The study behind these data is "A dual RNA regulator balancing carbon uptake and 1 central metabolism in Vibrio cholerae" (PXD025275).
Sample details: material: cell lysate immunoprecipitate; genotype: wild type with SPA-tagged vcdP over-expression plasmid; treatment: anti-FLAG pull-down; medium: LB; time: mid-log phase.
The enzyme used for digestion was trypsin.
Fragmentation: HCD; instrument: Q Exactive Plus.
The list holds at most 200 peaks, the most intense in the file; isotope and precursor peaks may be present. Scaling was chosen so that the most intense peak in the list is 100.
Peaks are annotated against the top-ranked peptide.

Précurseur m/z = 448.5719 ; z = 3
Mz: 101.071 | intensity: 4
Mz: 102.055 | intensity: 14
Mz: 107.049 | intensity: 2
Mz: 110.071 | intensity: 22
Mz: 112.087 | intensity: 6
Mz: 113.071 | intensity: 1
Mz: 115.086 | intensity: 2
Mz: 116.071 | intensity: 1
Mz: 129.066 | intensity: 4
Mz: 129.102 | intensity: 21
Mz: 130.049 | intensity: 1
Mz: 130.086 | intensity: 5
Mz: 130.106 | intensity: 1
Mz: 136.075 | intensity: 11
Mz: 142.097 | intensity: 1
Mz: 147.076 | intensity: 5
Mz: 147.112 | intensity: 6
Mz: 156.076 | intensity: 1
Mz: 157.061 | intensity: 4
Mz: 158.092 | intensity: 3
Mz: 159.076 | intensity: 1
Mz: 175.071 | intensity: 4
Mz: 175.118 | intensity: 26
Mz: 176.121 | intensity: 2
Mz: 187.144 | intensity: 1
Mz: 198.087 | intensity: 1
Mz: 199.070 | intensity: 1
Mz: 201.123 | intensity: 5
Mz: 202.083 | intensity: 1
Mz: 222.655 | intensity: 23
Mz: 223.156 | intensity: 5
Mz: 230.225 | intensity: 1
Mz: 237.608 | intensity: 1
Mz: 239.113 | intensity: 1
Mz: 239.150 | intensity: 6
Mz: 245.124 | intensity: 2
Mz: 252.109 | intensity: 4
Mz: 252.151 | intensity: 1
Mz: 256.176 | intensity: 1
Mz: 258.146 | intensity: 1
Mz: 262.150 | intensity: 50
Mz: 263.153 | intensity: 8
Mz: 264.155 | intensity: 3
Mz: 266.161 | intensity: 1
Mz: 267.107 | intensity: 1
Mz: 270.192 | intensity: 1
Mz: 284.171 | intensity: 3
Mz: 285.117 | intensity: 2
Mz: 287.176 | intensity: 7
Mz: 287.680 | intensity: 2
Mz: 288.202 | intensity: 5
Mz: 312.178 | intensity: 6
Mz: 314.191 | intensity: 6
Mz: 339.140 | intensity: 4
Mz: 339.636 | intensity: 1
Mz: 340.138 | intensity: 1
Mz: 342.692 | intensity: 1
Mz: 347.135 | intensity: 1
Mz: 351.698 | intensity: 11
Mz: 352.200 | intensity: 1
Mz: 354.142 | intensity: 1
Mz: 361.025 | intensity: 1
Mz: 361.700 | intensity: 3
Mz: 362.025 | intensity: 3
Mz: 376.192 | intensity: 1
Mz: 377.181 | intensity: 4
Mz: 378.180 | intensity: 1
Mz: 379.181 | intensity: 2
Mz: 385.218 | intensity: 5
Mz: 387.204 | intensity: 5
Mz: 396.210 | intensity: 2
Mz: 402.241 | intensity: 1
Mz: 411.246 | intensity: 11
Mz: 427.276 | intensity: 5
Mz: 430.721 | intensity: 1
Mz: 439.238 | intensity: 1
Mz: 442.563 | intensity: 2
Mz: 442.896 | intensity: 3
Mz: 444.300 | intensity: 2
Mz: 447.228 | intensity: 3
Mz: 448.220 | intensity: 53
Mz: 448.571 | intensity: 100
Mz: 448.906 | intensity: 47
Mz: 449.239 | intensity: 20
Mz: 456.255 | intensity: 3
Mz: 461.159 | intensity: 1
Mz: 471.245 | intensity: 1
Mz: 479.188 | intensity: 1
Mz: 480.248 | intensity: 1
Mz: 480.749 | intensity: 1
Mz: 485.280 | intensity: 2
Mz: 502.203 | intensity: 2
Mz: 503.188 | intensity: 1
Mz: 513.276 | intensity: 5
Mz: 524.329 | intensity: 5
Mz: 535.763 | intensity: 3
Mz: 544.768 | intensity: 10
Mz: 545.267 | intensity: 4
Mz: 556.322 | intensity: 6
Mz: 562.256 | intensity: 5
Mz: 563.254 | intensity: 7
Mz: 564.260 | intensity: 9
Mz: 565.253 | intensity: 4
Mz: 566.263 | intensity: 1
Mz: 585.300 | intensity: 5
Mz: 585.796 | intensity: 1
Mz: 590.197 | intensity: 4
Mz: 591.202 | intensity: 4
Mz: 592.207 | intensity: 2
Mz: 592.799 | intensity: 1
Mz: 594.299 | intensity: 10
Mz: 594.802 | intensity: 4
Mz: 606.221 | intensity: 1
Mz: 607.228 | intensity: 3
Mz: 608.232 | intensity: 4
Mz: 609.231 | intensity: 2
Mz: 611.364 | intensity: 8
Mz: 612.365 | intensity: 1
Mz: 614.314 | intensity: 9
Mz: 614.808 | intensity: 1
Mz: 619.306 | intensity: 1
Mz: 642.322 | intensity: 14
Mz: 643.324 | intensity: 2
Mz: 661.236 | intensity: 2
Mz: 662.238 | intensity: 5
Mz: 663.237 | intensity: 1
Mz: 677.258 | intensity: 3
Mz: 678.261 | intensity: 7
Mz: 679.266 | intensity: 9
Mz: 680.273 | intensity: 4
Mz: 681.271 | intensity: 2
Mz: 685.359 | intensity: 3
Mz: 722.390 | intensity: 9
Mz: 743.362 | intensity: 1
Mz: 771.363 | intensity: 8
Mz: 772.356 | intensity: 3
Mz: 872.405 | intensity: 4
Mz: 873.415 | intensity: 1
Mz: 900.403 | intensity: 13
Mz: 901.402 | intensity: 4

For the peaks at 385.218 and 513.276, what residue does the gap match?
Measured gap 128.058 versus residue mass 128.059: a match to glutamine (Q).

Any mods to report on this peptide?
No, none to report.

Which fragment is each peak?
175.118  y1 +R
444.300  y3 +IR
222.655  y3++
287.176  y4++ +E
351.698  y5++ +E
480.248  y7++ +QE
544.768  y8++ +E
256.176  b2 +VR
385.218  b3 +E
513.276  b4 +Q
642.322  b5 +E
771.363  b6 +E
900.403  b7 +E
585.300  b9++ +IR
158.092  y1-NH3
314.191  y2-NH3
427.276  y3-NH3
556.322  y4-NH3
685.359  y5-NH3
342.692  y5-H2O++
471.245  y7-H2O++
535.763  y8-H2O++
239.150  b2-NH3
377.181  b6-H2O++
485.280  a4
743.362  a6
872.405  a7
442.563  prec-H2O+++
442.896  prec-NH3+++
448.571  prec+++
101.071  imm. Q
102.055  imm. E
112.087  imm. R-NH3
176.121  y1 isotope
223.156  y3++ isotope
287.680  y4++ isotope
352.200  y5++ isotope
448.906  prec+++ isotope
449.239  prec+++ 2nd isotope
480.749  y7++ isotope
545.267  y8++ isotope
643.324  b5 isotope
873.415  a7 isotope
901.402  b7 isotope

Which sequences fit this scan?
1. VREQEEEIRR (99%)

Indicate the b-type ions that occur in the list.
b2, b3, b4, b5, b6, b7 and b9.

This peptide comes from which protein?
RNA polymerase sigma factor RpoD (rpoD, Q9KUK1), residues 342 to 351.

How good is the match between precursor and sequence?
The deviation from the calculated m/z of 448.5724 is -1.1 ppm.